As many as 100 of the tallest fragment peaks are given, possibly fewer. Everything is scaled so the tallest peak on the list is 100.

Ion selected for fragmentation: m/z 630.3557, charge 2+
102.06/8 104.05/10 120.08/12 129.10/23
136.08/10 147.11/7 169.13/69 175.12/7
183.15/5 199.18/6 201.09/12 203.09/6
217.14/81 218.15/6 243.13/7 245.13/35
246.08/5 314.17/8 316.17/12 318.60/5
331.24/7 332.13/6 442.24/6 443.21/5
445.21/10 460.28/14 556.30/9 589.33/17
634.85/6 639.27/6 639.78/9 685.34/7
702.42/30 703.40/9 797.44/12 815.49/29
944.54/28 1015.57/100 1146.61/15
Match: LMAELLEELAK
P(correct): 99%
Calculated monoisotopic mass: 1258.6843 Da; Error: +10.0 ppm; Bonds covered: 10 of 10; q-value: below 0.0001; Source protein: HEPN (DEACI_0238, A0A8S0WDW1); Residues: 117-127; Organism: Acididesulfobacillus acetoxydans; Neutral mass: 1258.697 Da; Order not shown by the fragments: none
Fragment annotation: immonium E (102.06), immonium M (104.05), y1-H2O (129.10), y1 (147.11), internal AE (201.09), internal MA (203.09), a2 (217.14), y2 (218.15), internal EL (243.13), b2 (245.13), internal AEL (314.17), b3 (316.17), y3 (331.24), internal MAE (332.13), internal EELA (443.21), b4 (445.21), y4 (460.28), y5 (589.33), y6 (702.42), y7 (815.49), y8 (944.54), y9 (1015.57), y10 (1146.61)

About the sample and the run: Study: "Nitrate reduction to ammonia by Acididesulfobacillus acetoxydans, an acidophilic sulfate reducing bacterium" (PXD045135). The sample is from Acididesulfobacillus acetoxydans. Sample details: strain: DSM 29876; material: cells; medium: anoxic basal medium with glycerol and yeast extract; time: mid-exponential phase; treatment: nitrate as electron acceptor (20 mM nitrate). The proteins had been digested by trypsin. Instrument: Orbitrap Exploris 480; fragmentation: HCD.